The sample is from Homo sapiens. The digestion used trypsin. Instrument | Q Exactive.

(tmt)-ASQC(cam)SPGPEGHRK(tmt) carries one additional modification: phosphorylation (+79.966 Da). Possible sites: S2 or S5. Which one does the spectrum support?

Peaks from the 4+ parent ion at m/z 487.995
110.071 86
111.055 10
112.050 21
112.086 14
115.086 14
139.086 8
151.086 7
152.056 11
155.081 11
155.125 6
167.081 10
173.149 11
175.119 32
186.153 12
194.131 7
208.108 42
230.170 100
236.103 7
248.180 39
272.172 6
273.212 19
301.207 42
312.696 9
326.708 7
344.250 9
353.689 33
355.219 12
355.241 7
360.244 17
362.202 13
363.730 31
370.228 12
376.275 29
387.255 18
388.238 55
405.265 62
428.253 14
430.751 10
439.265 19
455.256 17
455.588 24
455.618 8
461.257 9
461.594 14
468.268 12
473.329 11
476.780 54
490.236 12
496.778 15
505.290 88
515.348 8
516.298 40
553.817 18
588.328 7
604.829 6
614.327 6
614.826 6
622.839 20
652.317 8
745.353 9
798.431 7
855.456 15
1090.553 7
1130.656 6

Ion evidence (b2 at 388.238 and b3 at 516.298) fits S5, not S2. The location is S5: (tmt)-ASQC(cam)S(ph)PGPEGHRK(tmt).

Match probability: 0.90
Annotation: 230.170 whole tag; 505.290 y7 2+; 110.071 imm. H; 388.238 b2; 476.780 y6 2+; 301.207 b1; 516.298 b3; 363.730 y4 2+; 376.275 y1; 273.212 a1; 553.817 y8 2+; 360.244 a2; 496.778 y7-NH3 2+; 112.086 imm. R-NH3; 428.253 y5 2+; 468.268 y6-NH3 2+; 370.228 b2-H2O; 355.219 y4-NH3 2+; 155.081 int(PG); 745.353 b5-H3PO4; 515.348 y2-NH3; 326.708 y3-NH3 2+; 588.328 y9-H3PO4 2+